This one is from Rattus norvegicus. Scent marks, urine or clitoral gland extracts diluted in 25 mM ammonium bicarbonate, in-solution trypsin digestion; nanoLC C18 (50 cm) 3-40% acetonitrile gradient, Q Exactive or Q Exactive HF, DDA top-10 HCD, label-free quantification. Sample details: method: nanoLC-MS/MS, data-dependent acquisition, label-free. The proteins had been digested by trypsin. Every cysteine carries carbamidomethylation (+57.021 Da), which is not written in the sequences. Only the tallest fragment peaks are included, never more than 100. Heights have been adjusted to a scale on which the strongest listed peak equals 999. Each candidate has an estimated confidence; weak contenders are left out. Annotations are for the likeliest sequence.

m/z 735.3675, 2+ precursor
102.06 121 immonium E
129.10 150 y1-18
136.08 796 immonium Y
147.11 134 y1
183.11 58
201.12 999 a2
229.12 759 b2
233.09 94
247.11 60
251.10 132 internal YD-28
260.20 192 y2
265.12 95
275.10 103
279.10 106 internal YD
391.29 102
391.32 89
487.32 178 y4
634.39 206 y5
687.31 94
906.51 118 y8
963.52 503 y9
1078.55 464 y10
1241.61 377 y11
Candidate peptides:
1) VEYDGGNTFNILK | 0.99
Modified residues: none; Chemical formula: C66H100N16O22; Mass error: +0.4 ppm; Explained intensity: 88%; Bond coverage: 8 of 12; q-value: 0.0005; Precursor neutral mass: 1468.720 Da; Cleavage: one end was not made by the enzyme; Stretches of unproven order: V1-E2, G6-T8, N10-I11